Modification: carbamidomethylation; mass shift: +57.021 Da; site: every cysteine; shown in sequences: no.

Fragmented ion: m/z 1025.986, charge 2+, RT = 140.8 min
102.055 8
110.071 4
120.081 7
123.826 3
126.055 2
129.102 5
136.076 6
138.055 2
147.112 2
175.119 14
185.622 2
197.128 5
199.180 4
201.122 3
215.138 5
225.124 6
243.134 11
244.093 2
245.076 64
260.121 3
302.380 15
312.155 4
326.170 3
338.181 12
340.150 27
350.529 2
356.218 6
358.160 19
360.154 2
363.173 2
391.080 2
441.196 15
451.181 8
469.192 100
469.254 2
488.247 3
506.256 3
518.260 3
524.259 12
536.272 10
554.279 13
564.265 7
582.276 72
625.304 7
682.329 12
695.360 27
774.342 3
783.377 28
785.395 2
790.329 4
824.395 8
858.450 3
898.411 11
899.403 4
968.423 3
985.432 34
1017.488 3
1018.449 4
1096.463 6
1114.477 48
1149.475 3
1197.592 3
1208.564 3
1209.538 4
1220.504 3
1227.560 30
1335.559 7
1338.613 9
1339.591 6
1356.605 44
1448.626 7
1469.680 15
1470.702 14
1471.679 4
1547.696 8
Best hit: (pyro)-QIDELIEIESDTGTWYR (confidence 99%)
Modifications: cyclisation to pyroglutamate on the N-terminus; Intensity explained: 83%; Bond coverage: 15 of 16; Neutral mass: 2049.957 Da; Order not shown by the fragments: Q1-I2
Identified fragments: 102.055 = imm E, 136.076 = imm Y, 175.119 = y1, 197.128 = a2, 215.138 = internal EL-CO, 225.124 = b2, 243.134 = internal EL, 245.076 = internal DE, 260.121 = internal TGT, 312.155 = a3, 338.181 = y2, 340.150 = b3, 356.218 = internal ELI, 358.160 = internal IDE, 441.196 = a4, 451.181 = b4-H2O, 469.192 = b4, 506.256 = y3-H2O, 524.259 = y3, 554.279 = a5, 564.265 = b5-H2O, 582.276 = b5, 625.304 = y4, 682.329 = y5, 695.360 = b6, 783.377 = y6, 824.395 = b7, 898.411 = y7, 899.403 = y7 iso1, 985.432 = y8, 1096.463 = y9-H2O, 1114.477 = y9, 1209.538 = y10-H2O, 1227.560 = y10, 1339.591 = y11-NH3, 1356.605 = y11, 1469.680 = y12, 1470.702 = y12 iso1

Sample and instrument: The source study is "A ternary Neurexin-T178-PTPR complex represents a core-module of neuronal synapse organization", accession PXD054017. The study covers Mus musculus and Rattus norvegicus. Sample details: material: brain membrane fraction; treatment: none (input membranes); method: Q Exactive HF-X, HCD top25. Proteins were cut into peptides with trypsin. Fragment ions were generated by HCD.